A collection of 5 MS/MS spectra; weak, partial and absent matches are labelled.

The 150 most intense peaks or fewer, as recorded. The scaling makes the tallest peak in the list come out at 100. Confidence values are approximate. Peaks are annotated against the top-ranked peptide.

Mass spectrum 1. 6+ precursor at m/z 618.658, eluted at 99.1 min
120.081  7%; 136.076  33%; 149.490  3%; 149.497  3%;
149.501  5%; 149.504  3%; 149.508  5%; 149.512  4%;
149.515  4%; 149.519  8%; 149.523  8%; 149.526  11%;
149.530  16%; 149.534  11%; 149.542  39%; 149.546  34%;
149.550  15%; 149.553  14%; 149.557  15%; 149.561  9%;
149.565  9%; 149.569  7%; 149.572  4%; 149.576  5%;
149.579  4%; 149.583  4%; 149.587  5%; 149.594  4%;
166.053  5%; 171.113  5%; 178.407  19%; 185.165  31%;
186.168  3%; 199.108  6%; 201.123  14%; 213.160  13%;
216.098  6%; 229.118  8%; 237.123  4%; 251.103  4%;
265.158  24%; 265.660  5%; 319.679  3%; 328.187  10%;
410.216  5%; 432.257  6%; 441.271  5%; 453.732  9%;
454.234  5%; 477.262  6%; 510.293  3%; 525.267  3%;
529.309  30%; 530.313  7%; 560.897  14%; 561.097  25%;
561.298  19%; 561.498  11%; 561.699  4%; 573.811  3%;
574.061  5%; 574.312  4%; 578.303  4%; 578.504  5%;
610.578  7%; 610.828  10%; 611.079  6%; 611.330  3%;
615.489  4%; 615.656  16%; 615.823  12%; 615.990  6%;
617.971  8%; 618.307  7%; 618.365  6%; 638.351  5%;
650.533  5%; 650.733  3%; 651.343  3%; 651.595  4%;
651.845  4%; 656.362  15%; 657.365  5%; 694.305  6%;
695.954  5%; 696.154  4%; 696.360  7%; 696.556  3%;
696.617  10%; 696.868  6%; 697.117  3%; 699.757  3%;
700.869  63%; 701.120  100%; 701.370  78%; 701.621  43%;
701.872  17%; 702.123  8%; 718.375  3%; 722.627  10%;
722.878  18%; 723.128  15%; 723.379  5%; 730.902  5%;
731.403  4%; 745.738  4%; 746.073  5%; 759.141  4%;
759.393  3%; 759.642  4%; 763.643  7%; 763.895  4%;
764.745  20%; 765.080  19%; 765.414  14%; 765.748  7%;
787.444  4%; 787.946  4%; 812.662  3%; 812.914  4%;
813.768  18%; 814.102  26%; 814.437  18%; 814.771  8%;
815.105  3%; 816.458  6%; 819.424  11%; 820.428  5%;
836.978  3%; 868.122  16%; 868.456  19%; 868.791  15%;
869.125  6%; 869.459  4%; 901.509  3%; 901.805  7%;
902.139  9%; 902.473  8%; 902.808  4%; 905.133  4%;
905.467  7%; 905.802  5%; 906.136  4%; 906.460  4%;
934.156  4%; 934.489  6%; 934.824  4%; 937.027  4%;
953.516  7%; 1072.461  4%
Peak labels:
* 432.257 = y4+
* 529.309 = y5+ +P
* 265.158 = y5++
* 816.458 = y8+ +SSL
* 953.516 = y9+ +H
* 477.262 = y9++
* 730.902 = y14++
* 787.444 = y15++ +L
* 836.978 = y16++ +V
* 745.738 = y21+++
* 764.745 = y22+++ +G
* 813.768 = y23+++ +F
* 868.122 = y24+++ +Y
* 901.805 = y25+++ +T
* 934.156 = y26+++ +P
* 213.160 = b2+ +VI
* 328.187 = b3+ +D
* 441.271 = b4+ +L
* 656.362 = b6+ +SQ
* 819.424 = b7+ +Y
* 510.293 = b5-H2O+
* 638.351 = b6-H2O+
* 185.165 = a2+
* 615.489 = p-H2O^6
* 615.656 = p-NH3^6
* 120.081 = immonium F
* 136.076 = immonium Y
* 186.168 = a2+ isotope
* 265.660 = y5++ isotope
* 530.313 = y5+ isotope
* 615.823 = p-NH3^6 isotope
* 615.990 = p-NH3^6 2nd isotope
* 657.365 = b6+ isotope
* 731.403 = y14++ isotope
* 746.073 = y21+++ isotope
* 765.080 = y22+++ isotope
* 765.414 = y22+++ 2nd isotope
* 765.748 = y22+++ 3rd isotope
* 787.946 = y15++ isotope
* 814.102 = y23+++ isotope
* 814.437 = y23+++ 2nd isotope
* 814.771 = y23+++ 3rd isotope
* 820.428 = b7+ isotope
* 868.456 = y24+++ isotope
* 868.791 = y24+++ 2nd isotope
* 869.125 = y24+++ 3rd isotope
* 902.139 = y25+++ isotope
* 902.473 = y25+++ 2nd isotope
* 902.808 = y25+++ 3rd isotope
* 934.489 = y26+++ isotope
* 934.824 = y26+++ 2nd isotope
Peptide call: VIDLSQYSPTYFGPEHAQVLSGHLLHSSLPGLSR picked at isotope +1 [98%]

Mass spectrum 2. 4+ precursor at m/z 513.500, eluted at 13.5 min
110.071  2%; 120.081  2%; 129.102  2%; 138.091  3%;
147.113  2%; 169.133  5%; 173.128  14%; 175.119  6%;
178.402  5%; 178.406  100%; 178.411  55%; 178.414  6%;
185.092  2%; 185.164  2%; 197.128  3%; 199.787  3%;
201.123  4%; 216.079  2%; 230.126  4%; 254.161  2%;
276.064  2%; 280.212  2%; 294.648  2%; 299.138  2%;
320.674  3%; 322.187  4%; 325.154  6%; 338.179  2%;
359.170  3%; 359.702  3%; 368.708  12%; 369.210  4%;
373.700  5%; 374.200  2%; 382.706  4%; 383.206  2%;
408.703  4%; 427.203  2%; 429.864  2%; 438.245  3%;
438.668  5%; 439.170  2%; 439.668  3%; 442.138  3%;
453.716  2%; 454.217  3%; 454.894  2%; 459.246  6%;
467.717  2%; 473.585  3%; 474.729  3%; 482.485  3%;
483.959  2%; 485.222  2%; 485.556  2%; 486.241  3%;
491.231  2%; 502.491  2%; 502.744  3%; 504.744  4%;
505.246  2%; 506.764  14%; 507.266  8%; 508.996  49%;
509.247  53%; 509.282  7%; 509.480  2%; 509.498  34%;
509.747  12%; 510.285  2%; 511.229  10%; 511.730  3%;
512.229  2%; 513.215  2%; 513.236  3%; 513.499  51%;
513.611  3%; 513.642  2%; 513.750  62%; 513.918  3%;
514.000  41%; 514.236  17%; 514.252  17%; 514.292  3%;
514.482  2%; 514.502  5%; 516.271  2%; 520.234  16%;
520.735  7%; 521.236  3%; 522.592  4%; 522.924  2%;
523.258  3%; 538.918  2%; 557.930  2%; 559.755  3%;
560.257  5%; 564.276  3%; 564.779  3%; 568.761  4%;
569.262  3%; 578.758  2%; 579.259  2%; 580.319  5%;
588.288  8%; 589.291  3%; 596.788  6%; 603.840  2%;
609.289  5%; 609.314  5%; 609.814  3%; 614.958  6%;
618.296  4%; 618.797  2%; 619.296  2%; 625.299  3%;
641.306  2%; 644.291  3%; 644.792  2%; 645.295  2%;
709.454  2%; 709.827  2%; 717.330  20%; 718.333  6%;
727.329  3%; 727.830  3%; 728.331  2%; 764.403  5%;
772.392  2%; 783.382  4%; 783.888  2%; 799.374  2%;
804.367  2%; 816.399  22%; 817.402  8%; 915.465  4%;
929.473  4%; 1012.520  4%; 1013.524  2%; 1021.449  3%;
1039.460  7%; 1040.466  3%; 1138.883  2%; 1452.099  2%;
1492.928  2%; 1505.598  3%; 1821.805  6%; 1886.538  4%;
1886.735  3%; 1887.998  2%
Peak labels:
* 175.119 = y1+ +R
* 322.187 = y2+ +F
* 459.246 = y3+ +H
* 230.126 = y3++
* 588.288 = y4+ +E
* 294.648 = y4++
* 717.330 = y5+ +E
* 359.170 = y5++
* 816.399 = y6+ +V
* 408.703 = y6++
* 915.465 = y7+ +V
* 1012.520 = y8+ +P
* 506.764 = y8++
* 338.179 = y8+++
* 564.276 = y9++ +D
* 644.291 = y10++ +C[Carbamidomethyl]
* 429.864 = y10+++
* 254.161 = b2+ +RP
* 438.245 = b4+ +PS
* 509.282 = b5+ +A
* 580.319 = b6+ +A
* 764.403 = b8+ +T[Dehydrated]T
* 382.706 = b8++
* 1039.460 = b10+ +C[Carbamidomethyl]D
* 520.234 = b10++
* 568.761 = b11++ +P
* 618.296 = b12++ +V
* 799.374 = y6-NH3+
* 727.329 = y12-H2O++
* 373.700 = b8-H2O++
* 453.716 = b9-H2O++
* 1021.449 = b10-H2O+
* 511.229 = b10-H2O++
* 559.755 = b11-H2O++
* 609.289 = b12-H2O++
* 508.996 = p-H2O++++
* 509.247 = p-NH3++++
* 513.499 = p++++
* 169.133 = int. PV-CO
* 185.092 = int. PS
* 197.128 = int. PV
* 276.064 = int. C[Carbamidomethyl]D
* 110.071 = immonium H
* 120.081 = immonium F
* 374.200 = b8-H2O++ isotope
* 383.206 = b8++ isotope
* 507.266 = y8++ isotope
* 509.498 = p-NH3++++ isotope
* 509.747 = p-NH3++++ 2nd isotope
* 511.730 = b10-H2O++ isotope
* 512.229 = b10-H2O++ 2nd isotope
* 513.750 = p++++ isotope
* 514.000 = p++++ 2nd isotope
* 514.252 = p++++ 3rd isotope
* 520.735 = b10++ isotope
* 521.236 = b10++ 2nd isotope
* 564.779 = y9++ isotope
* 569.262 = b11++ isotope
* 589.291 = y4+ isotope
* 618.797 = b12++ isotope
* 619.296 = b12++ 2nd isotope
* 644.792 = y10++ isotope
* 645.295 = y10++ 2nd isotope
* 718.333 = y5+ isotope
* 727.830 = y12-H2O++ isotope
* 728.331 = y12-H2O++ 2nd isotope
* 817.402 = y6+ isotope
* 1013.524 = y8+ isotope
* 1040.466 = b10+ isotope
Peptide call: RPPSAAT[Dehydrated]TC[Carbamidomethyl]DPVVEEHFR [45%] or RPPSAATT[Dehydrated]C[Carbamidomethyl]DPVVEEHFR [45%]
These differ only in where the modification sits.

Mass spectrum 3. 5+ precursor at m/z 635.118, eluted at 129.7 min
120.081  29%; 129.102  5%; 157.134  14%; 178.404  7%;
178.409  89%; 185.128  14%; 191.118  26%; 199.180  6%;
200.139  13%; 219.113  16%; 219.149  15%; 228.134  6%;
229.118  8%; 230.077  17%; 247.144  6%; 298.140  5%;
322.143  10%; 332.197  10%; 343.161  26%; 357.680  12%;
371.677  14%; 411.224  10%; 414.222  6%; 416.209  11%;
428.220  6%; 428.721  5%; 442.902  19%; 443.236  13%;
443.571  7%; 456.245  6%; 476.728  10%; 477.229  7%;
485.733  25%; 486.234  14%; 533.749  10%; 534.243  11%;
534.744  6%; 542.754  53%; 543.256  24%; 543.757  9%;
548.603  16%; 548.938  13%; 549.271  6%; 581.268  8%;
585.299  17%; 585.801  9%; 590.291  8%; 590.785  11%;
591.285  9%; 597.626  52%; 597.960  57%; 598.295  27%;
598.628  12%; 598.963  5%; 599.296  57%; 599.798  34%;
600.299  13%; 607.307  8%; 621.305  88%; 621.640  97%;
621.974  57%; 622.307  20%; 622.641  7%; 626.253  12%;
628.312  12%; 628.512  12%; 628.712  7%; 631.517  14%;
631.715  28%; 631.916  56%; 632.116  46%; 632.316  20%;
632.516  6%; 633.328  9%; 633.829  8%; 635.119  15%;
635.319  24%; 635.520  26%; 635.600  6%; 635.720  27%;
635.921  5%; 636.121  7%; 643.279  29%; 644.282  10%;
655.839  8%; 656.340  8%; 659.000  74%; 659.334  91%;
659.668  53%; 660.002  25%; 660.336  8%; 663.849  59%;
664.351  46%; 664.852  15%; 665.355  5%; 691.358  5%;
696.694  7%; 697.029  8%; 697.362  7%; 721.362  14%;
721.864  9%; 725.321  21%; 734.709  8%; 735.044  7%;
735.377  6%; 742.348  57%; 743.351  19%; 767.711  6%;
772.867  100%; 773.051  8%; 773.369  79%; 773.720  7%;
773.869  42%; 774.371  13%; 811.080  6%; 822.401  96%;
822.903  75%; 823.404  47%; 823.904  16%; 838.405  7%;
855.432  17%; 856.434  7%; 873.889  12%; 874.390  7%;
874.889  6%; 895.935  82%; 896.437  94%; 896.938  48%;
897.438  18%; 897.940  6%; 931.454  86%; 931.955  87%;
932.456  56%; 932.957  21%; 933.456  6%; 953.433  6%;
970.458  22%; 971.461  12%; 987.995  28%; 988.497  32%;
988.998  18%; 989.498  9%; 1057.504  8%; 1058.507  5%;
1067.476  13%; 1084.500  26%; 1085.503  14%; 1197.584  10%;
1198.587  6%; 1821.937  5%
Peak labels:
* 581.268 = y4+
* 416.209 = y6++ +IH
* 1057.504 = y8+ +PE
* 607.307 = y9++ +R
* 663.849 = y10++ +I
* 442.902 = y10+++
* 721.362 = y11++ +D
* 772.867 = y12++ +C
* 822.401 = y13++ +V
* 548.603 = y13+++
* 895.935 = y14++ +F
* 597.626 = y14+++
* 931.454 = y15++ +A
* 621.305 = y15+++
* 987.995 = y16++ +L
* 659.000 = y16+++
* 696.694 = y17+++ +L
* 734.709 = y18+++ +N
* 773.051 = y19+++ +D
* 643.279 = b5+
* 322.143 = b5++
* 742.348 = b6+ +V
* 371.677 = b6++
* 855.432 = b7+ +L
* 428.220 = b7++
* 970.458 = b8+ +D
* 485.733 = b8++
* 1084.500 = b9+ +N
* 542.754 = b9++
* 1197.584 = b10+ +L
* 599.296 = b10++
* 655.839 = b11++ +L
* 691.358 = b12++ +A
* 626.253 = b5-NH3+
* 725.321 = b6-NH3+
* 838.405 = b7-NH3+
* 953.433 = b8-NH3+
* 476.728 = b8-H2O++
* 1067.476 = b9-NH3+
* 533.749 = b9-H2O++
* 534.243 = b9-NH3++
* 590.291 = b10-H2O++
* 590.785 = b10-NH3++
* 631.517 = p-H2O^5
* 631.715 = p-NH3^5
* 635.119 = p^5
* 157.134 = int. LA-CO
* 185.128 = int. LA
* 191.118 = int. AF-CO
* 200.139 = int. NL-CO
* 219.113 = int. AF
* 219.149 = int. FV-CO
* 228.134 = int. NL
* 229.118 = int. EV
* 230.077 = int. DN
* 247.144 = int. FV
* 332.197 = int. LAF
* 343.161 = int. LDN
* 456.245 = int. LDNL
* 120.081 = immonium F
* 428.721 = b7++ isotope
* 443.236 = y10+++ isotope
* 443.571 = y10+++ 2nd isotope
* 477.229 = b8-H2O++ isotope
* 486.234 = b8++ isotope
* 534.744 = b9-NH3++ isotope
* 543.256 = b9++ isotope
* 543.757 = b9++ 2nd isotope
* 548.938 = y13+++ isotope
* 549.271 = y13+++ 2nd isotope
* 591.285 = b10-NH3++ isotope
* 597.960 = y14+++ isotope
* 598.295 = y14+++ 2nd isotope
* 598.628 = y14+++ 3rd isotope
* 599.798 = b10++ isotope
* 600.299 = b10++ 2nd isotope
* 621.640 = y15+++ isotope
* 621.974 = y15+++ 2nd isotope
* 622.307 = y15+++ 3rd isotope
* 631.916 = p-NH3^5 isotope
* 632.116 = p-NH3^5 2nd isotope
* 632.316 = p-NH3^5 3rd isotope
* 635.319 = p^5 isotope
* 635.520 = p^5 2nd isotope
* 635.720 = p^5 3rd isotope
* 644.282 = b5+ isotope
* 656.340 = b11++ isotope
* 659.334 = y16+++ isotope
* 659.668 = y16+++ 2nd isotope
* 660.002 = y16+++ 3rd isotope
* 664.351 = y10++ isotope
* 664.852 = y10++ 2nd isotope
* 665.355 = y10++ 3rd isotope
* 697.029 = y17+++ isotope
* 697.362 = y17+++ 2nd isotope
* 721.864 = y11++ isotope
* 735.044 = y18+++ isotope
* 735.377 = y18+++ 2nd isotope
* 743.351 = b6+ isotope
* 773.369 = y12++ isotope
* 773.869 = y12++ 2nd isotope
* 774.371 = y12++ 3rd isotope
* 822.903 = y13++ isotope
* 823.404 = y13++ 2nd isotope
* 823.904 = y13++ 3rd isotope
* 856.434 = b7+ isotope
* 896.437 = y14++ isotope
* 896.938 = y14++ 2nd isotope
* 897.438 = y14++ 3rd isotope
* 931.955 = y15++ isotope
* 932.456 = y15++ 2nd isotope
* 932.957 = y15++ 3rd isotope
* 971.461 = b8+ isotope
* 988.497 = y16++ isotope
* 988.998 = y16++ 2nd isotope
* 989.498 = y16++ 3rd isotope
* 1058.507 = y8+ isotope
* 1085.503 = b9+ isotope
* 1198.587 = b10+ isotope
Peptide call: QNRDEVLDNLLAFVCDIRPEIHENYR [99%]

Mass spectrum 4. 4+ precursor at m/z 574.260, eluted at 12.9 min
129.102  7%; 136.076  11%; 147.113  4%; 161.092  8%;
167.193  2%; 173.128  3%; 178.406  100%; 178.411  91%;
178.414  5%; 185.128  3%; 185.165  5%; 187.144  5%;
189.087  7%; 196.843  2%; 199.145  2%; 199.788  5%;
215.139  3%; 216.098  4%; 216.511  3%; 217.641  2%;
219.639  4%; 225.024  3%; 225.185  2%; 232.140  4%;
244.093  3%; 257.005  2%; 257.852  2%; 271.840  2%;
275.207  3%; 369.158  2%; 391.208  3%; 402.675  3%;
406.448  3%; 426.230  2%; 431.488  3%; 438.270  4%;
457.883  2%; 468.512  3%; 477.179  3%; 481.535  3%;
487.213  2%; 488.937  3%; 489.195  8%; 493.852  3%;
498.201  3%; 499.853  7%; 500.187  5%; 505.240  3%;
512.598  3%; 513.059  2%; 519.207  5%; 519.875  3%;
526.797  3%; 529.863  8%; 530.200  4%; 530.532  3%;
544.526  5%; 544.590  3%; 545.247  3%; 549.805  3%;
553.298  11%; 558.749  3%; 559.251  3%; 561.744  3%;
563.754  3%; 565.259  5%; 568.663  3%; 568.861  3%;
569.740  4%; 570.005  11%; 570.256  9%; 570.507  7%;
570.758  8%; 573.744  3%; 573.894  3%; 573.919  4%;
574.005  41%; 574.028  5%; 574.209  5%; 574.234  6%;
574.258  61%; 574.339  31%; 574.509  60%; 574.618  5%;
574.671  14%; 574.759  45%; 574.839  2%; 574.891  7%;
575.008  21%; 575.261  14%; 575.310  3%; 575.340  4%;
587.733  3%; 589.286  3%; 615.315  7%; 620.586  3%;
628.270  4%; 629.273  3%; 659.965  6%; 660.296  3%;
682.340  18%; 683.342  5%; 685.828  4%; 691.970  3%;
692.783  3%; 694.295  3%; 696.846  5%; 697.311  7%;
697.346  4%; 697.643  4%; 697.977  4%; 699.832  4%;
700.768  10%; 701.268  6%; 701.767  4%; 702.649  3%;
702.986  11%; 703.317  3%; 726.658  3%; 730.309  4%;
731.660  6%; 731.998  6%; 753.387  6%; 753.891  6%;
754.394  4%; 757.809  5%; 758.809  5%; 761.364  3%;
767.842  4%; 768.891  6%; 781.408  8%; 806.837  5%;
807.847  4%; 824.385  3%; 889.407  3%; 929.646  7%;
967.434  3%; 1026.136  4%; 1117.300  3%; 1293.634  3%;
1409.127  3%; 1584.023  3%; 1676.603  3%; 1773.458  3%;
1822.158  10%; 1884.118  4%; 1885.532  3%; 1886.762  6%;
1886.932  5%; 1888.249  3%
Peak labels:
* 147.113 = y1+ +K
* 275.207 = y2+ +K
* 438.270 = y3+ +Y
* 219.639 = y3++
* 553.298 = y4+ +D
* 682.340 = y5+ +E
* 781.408 = y6+ +V
* 391.208 = y6++
* 767.842 = y12++
* 824.385 = y13++ +L
* 659.965 = y16+++ +NSE
* 702.649 = y17+++ +Q
* 731.660 = y18+++ +S
* 189.087 = b2+ +TS
* 129.102 = y1-H2O+
* 161.092 = a2+
* 570.005 = p-NH3++++
* 574.258 = p++++
* 136.076 = immonium Y
* 570.256 = p-NH3++++ isotope
* 570.507 = p-NH3++++ 2nd isotope
* 570.758 = p-NH3++++ 3rd isotope
* 574.509 = p++++ isotope
* 574.759 = p++++ 2nd isotope
* 575.008 = p++++ 3rd isotope
* 660.296 = y16+++ isotope
* 683.342 = y5+ isotope
* 731.998 = y18+++ isotope
Peptide call: TSQNSELNNM[Oxidation]QDLVEDYKK with a sodium ion in place of a proton (+21.982 Da); the site is not settled [90%]

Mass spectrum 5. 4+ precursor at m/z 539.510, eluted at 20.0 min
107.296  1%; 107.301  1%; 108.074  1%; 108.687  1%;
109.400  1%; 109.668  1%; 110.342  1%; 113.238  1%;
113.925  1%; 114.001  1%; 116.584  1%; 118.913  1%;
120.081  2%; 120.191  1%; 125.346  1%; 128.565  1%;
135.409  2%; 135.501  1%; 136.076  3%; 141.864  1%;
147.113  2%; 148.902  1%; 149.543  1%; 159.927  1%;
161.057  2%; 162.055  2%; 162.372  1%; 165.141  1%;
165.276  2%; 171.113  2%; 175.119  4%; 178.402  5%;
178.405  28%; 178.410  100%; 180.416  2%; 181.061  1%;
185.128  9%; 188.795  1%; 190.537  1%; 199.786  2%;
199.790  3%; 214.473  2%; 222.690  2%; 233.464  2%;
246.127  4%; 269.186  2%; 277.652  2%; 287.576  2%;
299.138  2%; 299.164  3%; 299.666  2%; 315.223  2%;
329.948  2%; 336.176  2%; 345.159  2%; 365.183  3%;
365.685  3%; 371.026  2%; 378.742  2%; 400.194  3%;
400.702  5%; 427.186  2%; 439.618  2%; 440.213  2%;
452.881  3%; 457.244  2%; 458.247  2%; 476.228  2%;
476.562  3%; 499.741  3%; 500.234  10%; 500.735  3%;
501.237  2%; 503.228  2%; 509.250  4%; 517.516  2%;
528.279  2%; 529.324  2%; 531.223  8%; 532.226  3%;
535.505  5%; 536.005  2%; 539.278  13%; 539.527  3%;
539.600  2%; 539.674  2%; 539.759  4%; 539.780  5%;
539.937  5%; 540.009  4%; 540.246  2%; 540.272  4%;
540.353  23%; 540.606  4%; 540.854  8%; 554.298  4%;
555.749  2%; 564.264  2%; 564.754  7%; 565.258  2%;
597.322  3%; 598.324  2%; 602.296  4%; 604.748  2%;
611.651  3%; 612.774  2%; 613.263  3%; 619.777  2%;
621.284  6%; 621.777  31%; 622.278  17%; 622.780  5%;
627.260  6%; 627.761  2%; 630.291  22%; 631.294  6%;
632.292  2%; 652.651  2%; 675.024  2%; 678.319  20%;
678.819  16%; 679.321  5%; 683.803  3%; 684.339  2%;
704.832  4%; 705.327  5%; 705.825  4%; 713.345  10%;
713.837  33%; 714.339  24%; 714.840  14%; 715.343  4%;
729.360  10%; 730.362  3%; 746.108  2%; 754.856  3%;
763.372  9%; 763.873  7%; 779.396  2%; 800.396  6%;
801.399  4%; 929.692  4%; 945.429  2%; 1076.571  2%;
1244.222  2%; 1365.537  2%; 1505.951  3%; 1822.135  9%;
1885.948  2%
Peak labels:
* 175.119 = y1+ +R
* 597.322 = y4+ +HER
* 299.164 = y4++
* 400.194 = y6++ +SN[Deamidated]
* 500.234 = y8++ +AE
* 564.754 = y9++ +E
* 621.777 = y10++ +N
* 678.319 = y11++ +L
* 713.837 = y12++ +A
* 476.228 = y12+++
* 763.372 = y13++ +V
* 509.250 = y13+++
* 345.159 = b3+ +C[Carbamidomethyl]IA
* 531.223 = b5+ +GE
* 630.291 = b6+ +V
* 729.360 = b7+ +V
* 800.396 = b8+ +A
* 555.749 = y9-H2O++
* 612.774 = y10-H2O++
* 613.263 = y10-NH3++
* 704.832 = y12-H2O++
* 705.327 = y12-NH3++
* 754.856 = y13-NH3++
* 246.127 = a2+
* 503.228 = a5+
* 602.296 = a6+
* 299.666 = y4++ isotope
* 476.562 = y12+++ isotope
* 500.735 = y8++ isotope
* 501.237 = y8++ 2nd isotope
* 532.226 = b5+ isotope
* 565.258 = y9++ isotope
* 598.324 = y4+ isotope
* 622.278 = y10++ isotope
* 622.780 = y10++ 2nd isotope
* 631.294 = b6+ isotope
* 632.292 = b6+ 2nd isotope
* 678.819 = y11++ isotope
* 679.321 = y11++ 2nd isotope
* 705.825 = y12-NH3++ isotope
* 714.339 = y12++ isotope
* 714.840 = y12++ 2nd isotope
* 715.343 = y12++ 3rd isotope
* 730.362 = b7+ isotope
* 763.873 = y13++ isotope
* 801.399 = b8+ isotope
Peptide call: C[Carbamidomethyl]IAGEVVALNEAESN[Deamidated]HERR [95%]

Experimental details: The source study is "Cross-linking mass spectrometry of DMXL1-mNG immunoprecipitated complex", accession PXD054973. The analysed material came from Homo sapiens. Cross-linking mass spectrometry was used to capture protein interactions within the DMXL1 complex, which relates to V-ATPase. DMXL1 tagged with mNeonGreen was affinity-purified from U2OS cells and the immune complexes were cross-linked on beads with DSSO. Conditions of this sample: strain: U2OS; material: cells; genotype: DMXL1-mNeonGreen tagged; extract: anti-mNeonGreen immunoprecipitate, DSSO cross-linked peptides. Enzyme: trypsin. Run on Orbitrap Fusion Lumos, fragmented with HCD.